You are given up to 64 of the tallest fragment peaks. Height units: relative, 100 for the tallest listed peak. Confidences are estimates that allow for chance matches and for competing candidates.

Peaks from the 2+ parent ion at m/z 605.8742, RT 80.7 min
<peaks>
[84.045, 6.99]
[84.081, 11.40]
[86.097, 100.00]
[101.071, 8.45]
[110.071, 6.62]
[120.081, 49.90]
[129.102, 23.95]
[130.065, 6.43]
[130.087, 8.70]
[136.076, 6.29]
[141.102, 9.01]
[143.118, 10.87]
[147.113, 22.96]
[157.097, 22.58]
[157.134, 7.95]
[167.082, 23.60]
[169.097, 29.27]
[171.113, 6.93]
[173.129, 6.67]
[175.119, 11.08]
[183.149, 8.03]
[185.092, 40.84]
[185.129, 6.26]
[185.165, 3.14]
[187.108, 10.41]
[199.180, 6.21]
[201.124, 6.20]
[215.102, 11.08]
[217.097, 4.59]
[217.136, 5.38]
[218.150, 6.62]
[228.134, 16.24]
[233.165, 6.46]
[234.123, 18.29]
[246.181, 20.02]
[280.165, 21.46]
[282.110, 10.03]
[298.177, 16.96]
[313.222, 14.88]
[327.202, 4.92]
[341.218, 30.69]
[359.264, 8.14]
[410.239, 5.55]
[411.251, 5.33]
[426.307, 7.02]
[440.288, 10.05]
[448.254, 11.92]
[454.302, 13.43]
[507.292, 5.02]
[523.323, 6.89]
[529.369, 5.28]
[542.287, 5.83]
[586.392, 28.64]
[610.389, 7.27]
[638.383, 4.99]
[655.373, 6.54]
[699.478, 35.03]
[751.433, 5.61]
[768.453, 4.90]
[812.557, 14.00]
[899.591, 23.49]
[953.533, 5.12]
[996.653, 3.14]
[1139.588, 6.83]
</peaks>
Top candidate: VDPSILGGLIVK (prob. 50%); or VDPSLLGGLIVK (prob. 50%)
Fragment ions (best match): immonium L/I (86.097) | y7 (699.478) | ILGG internal (341.218) | y6 (586.392) | y1-H2O (129.102) | y9 (899.591) | y1 (147.113) | PSI-H2O internal (280.165) | y2 (246.181) | PSI internal (298.177) | LGG internal (228.134) | y8 (812.557) | immonium K-NH3 (84.081) | b2 (215.102) | a2 (187.108) | y1-NH3 (130.087) | y3 (359.264) | y5 (529.369) | y10 (996.653)

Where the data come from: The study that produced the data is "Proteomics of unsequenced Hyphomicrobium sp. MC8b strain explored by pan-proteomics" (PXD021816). Sample: Hyphomicrobium sp. MC8b. The sample: strain: MC8b; material: cells; medium: mineral minimal medium; time: exponential phase; genome: PRJEB40967. Cleavage enzyme: trypsin. Instrument = Q Exactive HF.